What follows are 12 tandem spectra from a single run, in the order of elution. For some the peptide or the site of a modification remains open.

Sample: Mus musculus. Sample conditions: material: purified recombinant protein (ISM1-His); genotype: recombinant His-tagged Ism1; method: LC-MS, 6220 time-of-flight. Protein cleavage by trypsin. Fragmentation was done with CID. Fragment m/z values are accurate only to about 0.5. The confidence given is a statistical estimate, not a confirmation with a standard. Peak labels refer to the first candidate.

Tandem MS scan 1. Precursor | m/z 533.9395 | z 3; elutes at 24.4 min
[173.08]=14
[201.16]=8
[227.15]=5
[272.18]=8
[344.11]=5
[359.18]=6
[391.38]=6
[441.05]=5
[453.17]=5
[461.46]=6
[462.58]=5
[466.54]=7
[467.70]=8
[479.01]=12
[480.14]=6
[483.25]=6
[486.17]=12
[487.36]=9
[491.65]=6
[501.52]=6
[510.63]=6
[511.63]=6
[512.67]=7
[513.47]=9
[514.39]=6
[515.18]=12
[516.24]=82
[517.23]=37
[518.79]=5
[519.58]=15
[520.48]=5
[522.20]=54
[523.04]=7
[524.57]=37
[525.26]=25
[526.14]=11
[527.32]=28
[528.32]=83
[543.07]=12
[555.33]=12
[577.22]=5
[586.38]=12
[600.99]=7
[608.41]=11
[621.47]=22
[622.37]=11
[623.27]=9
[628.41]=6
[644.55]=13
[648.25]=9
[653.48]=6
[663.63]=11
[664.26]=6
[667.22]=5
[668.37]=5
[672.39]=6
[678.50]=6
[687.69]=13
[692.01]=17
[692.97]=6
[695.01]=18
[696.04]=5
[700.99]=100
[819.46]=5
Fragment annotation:
ion	m/z
y2+ +PR	272.18
y4+ +PF	516.24
y5+ +Q	644.55
y6++ +H	391.38
y7++ +V	441.05
y11++	687.69
b2+ +PE	227.15
b5+ +EHQ	621.47
b7+ +VV	819.46
b8++ +H	479.01
b9++ +Q	543.07
p-H2O+++	528.32
y4+ isotope	517.23
b5+ isotope	622.37
Proposed sequence: PEEHQVVHQPFPR
Confidence: high
Also possible: none close
Backbone bonds with an ion: 7 of 12

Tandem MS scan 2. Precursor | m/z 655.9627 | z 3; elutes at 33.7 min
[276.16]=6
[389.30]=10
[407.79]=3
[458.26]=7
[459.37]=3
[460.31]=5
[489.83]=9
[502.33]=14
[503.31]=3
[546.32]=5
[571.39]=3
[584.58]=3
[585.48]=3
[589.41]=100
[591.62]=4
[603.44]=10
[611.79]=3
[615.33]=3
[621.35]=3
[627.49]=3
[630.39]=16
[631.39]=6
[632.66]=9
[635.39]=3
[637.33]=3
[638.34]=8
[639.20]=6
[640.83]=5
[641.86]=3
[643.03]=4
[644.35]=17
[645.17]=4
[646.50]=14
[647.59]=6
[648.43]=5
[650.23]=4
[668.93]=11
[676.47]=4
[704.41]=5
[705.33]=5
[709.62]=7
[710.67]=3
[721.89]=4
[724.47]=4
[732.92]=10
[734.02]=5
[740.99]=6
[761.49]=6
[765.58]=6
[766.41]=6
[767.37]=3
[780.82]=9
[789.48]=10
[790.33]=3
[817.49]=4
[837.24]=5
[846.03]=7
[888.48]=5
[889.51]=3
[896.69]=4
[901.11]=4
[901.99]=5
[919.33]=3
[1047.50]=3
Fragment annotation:
ion	m/z
y2+ +TR	276.16
y3+ +I	389.30
y4+ +L	502.33
y5+ +Q	630.39
y6+ +M	761.49
y9+ +GDN	1047.50
y15+++	632.66
b7+	919.33
b9++ +GD	546.32
b10++ +N	603.44
b11++ +M	668.93
b12++ +Q	732.92
b13++ +L	789.48
y4+ isotope	503.31
y5+ isotope	631.39
Proposed sequence: AAQHC[+71.0371]C[+71.0371]YGDNMQLITR
Confidence: fairly high
Also possible: none close

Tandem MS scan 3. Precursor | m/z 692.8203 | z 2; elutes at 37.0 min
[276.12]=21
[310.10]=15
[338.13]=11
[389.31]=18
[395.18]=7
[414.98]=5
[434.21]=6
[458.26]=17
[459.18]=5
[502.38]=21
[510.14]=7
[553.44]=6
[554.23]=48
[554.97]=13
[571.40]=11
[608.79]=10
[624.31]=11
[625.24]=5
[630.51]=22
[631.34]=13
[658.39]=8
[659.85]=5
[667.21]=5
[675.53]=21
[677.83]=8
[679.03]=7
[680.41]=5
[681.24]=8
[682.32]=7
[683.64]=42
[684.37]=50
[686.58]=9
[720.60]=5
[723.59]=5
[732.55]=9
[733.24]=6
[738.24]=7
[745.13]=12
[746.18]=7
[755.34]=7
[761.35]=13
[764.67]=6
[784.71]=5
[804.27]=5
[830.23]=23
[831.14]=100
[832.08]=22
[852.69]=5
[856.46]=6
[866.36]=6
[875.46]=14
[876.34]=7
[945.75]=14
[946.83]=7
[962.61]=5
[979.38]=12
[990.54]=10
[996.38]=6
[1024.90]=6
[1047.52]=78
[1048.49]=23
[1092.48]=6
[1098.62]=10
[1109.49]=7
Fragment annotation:
ion	m/z
y2+ +TR	276.12
y3+ +I	389.31
y4+ +L	502.38
y5+ +Q	630.51
y6+ +M	761.35
y7+ +N	875.46
y8+ +D	990.54
y9+ +G	1047.52
b2+ +C[+71.0371]Y	338.13
b3+ +G	395.18
b4+ +D	510.14
b5+ +N	624.31
b6+ +M	755.34
b8+ +QL	996.38
b9+ +I	1109.49
b6-NH3+	738.24
b7-NH3+	866.36
b8-NH3+	979.38
b9-NH3+	1092.48
a2+	310.10
p-H2O++	683.64
b5+ isotope	625.24
y7+ isotope	876.34
y9+ isotope	1048.49
Proposed sequence: C[+71.0371]YGDNMQLITR
Confidence: fairly high
Also possible: none close

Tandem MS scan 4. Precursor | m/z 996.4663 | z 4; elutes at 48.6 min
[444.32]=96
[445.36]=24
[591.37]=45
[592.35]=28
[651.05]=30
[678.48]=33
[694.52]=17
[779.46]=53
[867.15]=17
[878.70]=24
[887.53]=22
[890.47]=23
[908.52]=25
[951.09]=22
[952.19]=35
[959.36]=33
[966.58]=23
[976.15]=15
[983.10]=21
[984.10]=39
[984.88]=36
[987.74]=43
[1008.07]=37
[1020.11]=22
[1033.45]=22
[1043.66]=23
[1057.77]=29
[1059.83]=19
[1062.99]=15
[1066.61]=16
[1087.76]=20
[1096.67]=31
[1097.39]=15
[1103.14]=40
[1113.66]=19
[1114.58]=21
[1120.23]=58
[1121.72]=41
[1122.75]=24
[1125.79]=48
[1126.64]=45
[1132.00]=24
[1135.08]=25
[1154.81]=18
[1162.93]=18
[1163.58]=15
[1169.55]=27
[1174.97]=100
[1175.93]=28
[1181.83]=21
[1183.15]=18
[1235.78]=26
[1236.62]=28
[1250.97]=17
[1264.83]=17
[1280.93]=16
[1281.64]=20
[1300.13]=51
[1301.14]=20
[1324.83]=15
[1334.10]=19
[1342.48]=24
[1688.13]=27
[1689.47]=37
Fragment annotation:
ion	m/z
y4+	444.32
y5+ +F	591.37
y6+ +S	678.48
y7+ +T	779.46
y8+ +E	908.52
y10+ +TS	1096.67
y21++	1162.93
y25++	1342.48
b10+	959.36
b14++	651.05
b15++ +S	694.52
b20++	951.09
b21++ +N	1008.07
b23++ +NL	1121.72
y8-H2O+	890.47
y12-NH3+	1281.64
b24-H2O++	1169.55
y4+ isotope	445.36
Proposed sequence: SGASDRQDAAAGNVSGSQLQNNLNLESDSTSETSFPLSK
Confidence: fairly high
Also possible: none close
Backbone bonds with an ion: 13 of 38

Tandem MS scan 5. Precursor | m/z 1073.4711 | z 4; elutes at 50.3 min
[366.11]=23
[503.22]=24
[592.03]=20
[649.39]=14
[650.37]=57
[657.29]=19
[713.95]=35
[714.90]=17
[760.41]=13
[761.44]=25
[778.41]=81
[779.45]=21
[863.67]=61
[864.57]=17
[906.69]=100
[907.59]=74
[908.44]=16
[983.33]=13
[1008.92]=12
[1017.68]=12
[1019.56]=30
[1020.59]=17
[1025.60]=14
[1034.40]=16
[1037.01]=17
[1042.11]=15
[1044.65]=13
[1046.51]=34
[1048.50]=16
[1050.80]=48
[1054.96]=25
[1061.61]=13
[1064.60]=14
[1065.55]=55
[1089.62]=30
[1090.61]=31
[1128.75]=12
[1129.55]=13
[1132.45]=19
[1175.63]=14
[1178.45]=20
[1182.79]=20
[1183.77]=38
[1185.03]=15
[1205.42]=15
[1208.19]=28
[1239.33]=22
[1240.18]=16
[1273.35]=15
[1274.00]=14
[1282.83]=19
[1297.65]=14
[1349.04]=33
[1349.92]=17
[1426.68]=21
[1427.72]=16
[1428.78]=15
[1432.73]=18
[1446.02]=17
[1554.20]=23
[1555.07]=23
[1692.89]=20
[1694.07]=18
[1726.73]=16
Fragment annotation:
ion	m/z
y6+	778.41
y9+ +YLE	1183.77
b29++	1692.89
y6-H2O+	760.41
b20-H2O++	1089.62
y25+++ or b19++	1054.96
y6+ isotope	779.45
Proposed sequence: VLDVSNSFAVPFDEDDKDDSVWFLDHDYLENM[Oxidation]YGMF
Confidence: low
Also possible: VLDVSNSFAVPFDEDDKDDSVWFLDHDYLENMYGM[Oxidation]F - very low

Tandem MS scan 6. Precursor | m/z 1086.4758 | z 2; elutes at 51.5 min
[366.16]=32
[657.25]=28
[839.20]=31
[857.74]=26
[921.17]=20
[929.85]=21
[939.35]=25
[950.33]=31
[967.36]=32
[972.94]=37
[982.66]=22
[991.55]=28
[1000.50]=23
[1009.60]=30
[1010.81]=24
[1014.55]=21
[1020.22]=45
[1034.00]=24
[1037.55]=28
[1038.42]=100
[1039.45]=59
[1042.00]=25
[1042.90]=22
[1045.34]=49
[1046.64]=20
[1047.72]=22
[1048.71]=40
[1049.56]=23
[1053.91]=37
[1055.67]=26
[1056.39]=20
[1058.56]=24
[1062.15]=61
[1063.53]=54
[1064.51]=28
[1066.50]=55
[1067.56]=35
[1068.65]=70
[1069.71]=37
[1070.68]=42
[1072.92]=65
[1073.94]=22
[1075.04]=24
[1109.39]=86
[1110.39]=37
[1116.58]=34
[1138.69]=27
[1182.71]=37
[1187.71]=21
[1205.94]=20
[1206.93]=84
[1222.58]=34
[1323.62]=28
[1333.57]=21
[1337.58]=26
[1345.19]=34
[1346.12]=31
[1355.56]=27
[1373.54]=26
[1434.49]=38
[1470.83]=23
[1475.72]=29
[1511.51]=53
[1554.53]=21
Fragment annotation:
ion	m/z
y6+	839.20
y7+ +Q	967.36
y8+ +A	1038.42
y9+ +A	1109.39
y10+ +L	1222.58
y11+ +T	1323.62
y13+ +ST	1511.51
y16++ +SLE	921.17
b10+	1063.53
b13+ +AAQ	1333.57
b14+ +H	1470.83
b17++ +C[+71.0371]C[+71.0371]Y	991.55
y18-H2O++	1034.00
b11-H2O+	1116.58
b9+ or y7-NH3+	950.33
y8+ isotope	1039.45
b10+ isotope	1064.51
y9+ isotope	1110.39
Proposed sequence: SMLSLESTTLAAQHC[+71.0371]C[+71.0371]YGD
Confidence: fairly high
Also possible: none close

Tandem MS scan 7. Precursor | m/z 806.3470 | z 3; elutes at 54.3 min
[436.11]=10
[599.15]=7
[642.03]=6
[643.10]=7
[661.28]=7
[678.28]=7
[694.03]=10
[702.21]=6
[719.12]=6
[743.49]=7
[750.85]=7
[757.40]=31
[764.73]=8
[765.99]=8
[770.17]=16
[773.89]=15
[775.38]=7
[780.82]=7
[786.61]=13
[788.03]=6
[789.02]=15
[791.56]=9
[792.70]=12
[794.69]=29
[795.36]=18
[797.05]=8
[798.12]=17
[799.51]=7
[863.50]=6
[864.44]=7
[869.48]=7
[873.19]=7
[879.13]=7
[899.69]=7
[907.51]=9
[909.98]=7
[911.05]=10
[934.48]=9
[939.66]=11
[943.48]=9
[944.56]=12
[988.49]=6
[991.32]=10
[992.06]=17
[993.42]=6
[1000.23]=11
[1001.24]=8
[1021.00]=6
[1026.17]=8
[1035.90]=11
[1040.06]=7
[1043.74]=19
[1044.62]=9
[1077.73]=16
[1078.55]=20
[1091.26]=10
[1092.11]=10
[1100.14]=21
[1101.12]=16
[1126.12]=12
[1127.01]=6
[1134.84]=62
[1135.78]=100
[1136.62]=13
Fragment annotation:
ion	m/z
y4+	436.11
y5+ +Y	599.15
y15++	879.13
y16++ +E	943.48
y17++ +L	1000.23
y18++ +S	1043.74
y19++ +L	1100.14
b6+	661.28
b16++	909.98
b19++ +YGD	1077.73
b20++ +N	1134.84
Proposed sequence: SMLSLESTTLAAQHC[+71.0371]C[+71.0371]YGDNM
Confidence: medium
Also possible: none close

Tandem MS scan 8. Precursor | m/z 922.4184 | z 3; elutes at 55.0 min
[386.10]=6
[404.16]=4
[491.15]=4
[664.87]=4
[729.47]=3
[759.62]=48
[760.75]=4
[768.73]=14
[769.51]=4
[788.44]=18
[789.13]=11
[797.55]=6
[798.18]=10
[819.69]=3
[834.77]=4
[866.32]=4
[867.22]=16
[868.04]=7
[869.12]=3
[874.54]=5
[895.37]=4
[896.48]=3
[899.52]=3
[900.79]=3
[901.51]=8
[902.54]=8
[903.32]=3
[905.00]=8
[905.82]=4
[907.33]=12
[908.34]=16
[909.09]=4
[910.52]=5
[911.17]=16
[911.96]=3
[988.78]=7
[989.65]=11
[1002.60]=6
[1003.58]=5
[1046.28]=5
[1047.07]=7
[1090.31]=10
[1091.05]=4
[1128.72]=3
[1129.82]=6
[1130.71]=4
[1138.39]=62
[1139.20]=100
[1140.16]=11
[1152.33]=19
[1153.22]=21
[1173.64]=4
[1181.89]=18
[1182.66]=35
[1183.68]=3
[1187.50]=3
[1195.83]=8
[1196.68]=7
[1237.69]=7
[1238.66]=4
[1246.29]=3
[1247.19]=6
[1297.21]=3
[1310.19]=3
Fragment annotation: nothing assigned
Proposed sequence: unknown

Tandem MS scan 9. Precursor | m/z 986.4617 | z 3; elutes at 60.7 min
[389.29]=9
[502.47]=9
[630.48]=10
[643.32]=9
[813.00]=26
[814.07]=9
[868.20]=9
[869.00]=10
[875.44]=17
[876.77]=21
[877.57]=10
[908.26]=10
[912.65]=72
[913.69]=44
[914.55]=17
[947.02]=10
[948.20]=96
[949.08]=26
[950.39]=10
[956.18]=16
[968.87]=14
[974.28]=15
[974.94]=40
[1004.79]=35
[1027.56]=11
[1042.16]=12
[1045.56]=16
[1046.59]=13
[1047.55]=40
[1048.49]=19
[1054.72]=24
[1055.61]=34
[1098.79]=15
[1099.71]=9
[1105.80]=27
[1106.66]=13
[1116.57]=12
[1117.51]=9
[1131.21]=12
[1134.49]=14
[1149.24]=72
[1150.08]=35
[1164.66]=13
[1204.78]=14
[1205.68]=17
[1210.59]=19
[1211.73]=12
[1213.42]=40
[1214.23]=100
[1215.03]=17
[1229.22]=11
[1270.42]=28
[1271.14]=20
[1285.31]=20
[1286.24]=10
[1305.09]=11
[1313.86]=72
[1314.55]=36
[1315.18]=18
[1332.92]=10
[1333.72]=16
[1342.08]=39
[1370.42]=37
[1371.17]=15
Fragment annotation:
ion	m/z
y3+ +ITR	389.29
y4+ +L	502.47
y5+ +Q	630.48
y7+ +NM	875.44
y9+ +GD	1047.55
y10+ +Y	1210.59
y14++	912.65
y15++ +A	948.20
b11+	1134.49
b16++	956.18
b18++ +GD	1042.16
b20++ +NM	1164.66
b22++ +QL	1285.31
b23++ +I	1342.08
b10-H2O+	1045.56
b11-H2O+	1116.57
b16-H2O++	947.02
b10-H2O+ isotope	1046.59
y9+ isotope	1048.49
b11-H2O+ isotope	1117.51
y10+ isotope	1211.73
Proposed sequence: M[+15.9949]LSLESTTLAAQHC[+71.0371]C[+71.0371]YGDNMQLITR
Confidence: fairly high
Also possible: none close

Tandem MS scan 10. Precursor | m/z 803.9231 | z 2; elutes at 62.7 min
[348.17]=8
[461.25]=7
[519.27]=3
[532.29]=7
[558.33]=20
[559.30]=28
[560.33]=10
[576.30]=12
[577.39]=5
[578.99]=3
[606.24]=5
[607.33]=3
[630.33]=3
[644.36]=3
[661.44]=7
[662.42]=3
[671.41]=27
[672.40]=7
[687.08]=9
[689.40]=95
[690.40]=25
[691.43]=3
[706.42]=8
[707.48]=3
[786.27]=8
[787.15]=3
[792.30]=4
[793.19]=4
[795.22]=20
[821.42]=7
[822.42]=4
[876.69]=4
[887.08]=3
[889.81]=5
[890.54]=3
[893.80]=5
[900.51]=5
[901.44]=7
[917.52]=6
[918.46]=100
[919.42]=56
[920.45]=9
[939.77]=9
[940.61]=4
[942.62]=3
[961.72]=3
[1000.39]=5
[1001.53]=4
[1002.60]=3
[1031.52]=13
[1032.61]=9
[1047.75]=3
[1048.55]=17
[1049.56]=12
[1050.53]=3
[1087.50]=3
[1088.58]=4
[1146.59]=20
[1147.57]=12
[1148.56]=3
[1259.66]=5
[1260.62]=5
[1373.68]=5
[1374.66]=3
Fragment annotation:
ion	m/z
y5+	559.30
y6+ +F	706.42
y7+ +N[Deamidated]	821.42
y8+ +P	918.46
y9+ +L	1031.52
y10+ +D	1146.59
y11+ +L	1259.66
y11++	630.33
y12++ +L	687.08
b3+ +SFL	348.17
b4+ +L	461.25
b5+ +D	576.30
b6+ +L	689.40
b9+ +PN[Deamidated]F	1048.55
b11+ +PD	1260.62
b12+ +L	1373.68
y8-H2O+	900.51
b5-H2O+	558.33
b6-H2O+	671.41
a6+	661.44
p-H2O++	795.22
y5+ isotope	560.33
b5+ isotope	577.39
b6+ isotope	690.40
y6+ isotope	707.48
y7+ isotope	822.42
y8+ isotope	919.42
y9+ isotope	1032.61
b9+ isotope	1049.56
y10+ isotope	1147.57
b12+ isotope	1374.66
Proposed sequence: SFLLDLPN[Deamidated]FPDLSK
Confidence: high
Also possible: none close
Backbone bonds with an ion: 10 of 13

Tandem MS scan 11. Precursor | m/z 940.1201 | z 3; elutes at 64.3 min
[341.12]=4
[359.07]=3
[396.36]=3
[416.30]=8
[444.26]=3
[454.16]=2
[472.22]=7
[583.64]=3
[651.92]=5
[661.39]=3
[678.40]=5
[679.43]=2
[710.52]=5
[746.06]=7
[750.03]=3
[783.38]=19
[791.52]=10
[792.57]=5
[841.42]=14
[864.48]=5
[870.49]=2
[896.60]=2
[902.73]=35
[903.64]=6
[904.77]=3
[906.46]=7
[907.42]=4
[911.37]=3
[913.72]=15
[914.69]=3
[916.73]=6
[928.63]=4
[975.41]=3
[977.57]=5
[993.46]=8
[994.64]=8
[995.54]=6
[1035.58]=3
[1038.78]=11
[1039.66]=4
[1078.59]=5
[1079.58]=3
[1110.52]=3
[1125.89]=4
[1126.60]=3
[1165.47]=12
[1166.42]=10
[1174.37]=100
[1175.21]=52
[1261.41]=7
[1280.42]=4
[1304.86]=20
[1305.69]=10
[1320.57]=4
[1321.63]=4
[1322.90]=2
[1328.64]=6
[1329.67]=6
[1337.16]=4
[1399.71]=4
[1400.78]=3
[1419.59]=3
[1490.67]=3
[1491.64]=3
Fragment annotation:
ion	m/z
y3+ +RIK	416.30
y5+ +FD	678.40
y6+ +I	791.52
y6++	396.36
y7+ +D	906.46
y8+ +A	977.57
y9+ +T	1078.59
y11+ +YS	1328.64
y12+ +A	1399.71
y13++ +V	750.03
y16++ +PTE	913.72
y18++ +SY	1038.78
y20++ +PC[+71.0371]	1174.37
y20+++	783.38
y21+++ +C[+71.0371]	841.42
y22++ +S	1304.86
y23+++ +P	902.73
b4+	472.22
b8+	993.46
b11+ +PTE	1320.57
b12+ +V	1419.59
b13+ +A	1490.67
y5-NH3+	661.39
b8-H2O+	975.41
a4+	444.26
y5+ isotope	679.43
y6+ isotope	792.57
y7+ isotope	907.42
y9+ isotope	1079.58
b11+ isotope	1321.63
y11+ isotope	1329.67
y12+ isotope	1400.78
b13+ isotope	1491.64
Proposed sequence: LPSC[+71.0371]PC[+71.0371]SYPTEVAYSTADIFDRIK
Confidence: fairly high
Also possible: none close

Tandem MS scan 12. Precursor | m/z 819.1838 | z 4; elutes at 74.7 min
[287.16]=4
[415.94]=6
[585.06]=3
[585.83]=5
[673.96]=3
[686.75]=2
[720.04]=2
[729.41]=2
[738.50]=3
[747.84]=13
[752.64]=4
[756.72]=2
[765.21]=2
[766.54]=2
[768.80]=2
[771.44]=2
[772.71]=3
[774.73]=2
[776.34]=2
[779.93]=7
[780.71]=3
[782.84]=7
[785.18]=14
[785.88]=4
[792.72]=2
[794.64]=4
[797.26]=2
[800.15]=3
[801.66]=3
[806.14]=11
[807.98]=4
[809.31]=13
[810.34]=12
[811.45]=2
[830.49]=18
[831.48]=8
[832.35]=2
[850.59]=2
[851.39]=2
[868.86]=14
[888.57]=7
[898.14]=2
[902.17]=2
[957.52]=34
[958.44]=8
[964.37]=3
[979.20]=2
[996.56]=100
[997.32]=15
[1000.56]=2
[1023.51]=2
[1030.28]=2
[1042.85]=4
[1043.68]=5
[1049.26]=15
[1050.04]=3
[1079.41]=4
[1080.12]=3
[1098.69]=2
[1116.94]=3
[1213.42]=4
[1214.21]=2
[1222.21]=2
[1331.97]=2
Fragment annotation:
ion	m/z
y6+	830.49
y6++	415.94
y18++	1116.94
y25+++	996.56
y27+++ +GT	1049.26
b4+	287.16
b14++	673.96
b23-H2O+++	809.31
y6+ isotope	831.48
Proposed sequence: GAGTPNLISTEFSAELHYKVDVLPWIIC[+71.0371]K with an M+1 precursor
Confidence: fairly high
Also possible: none close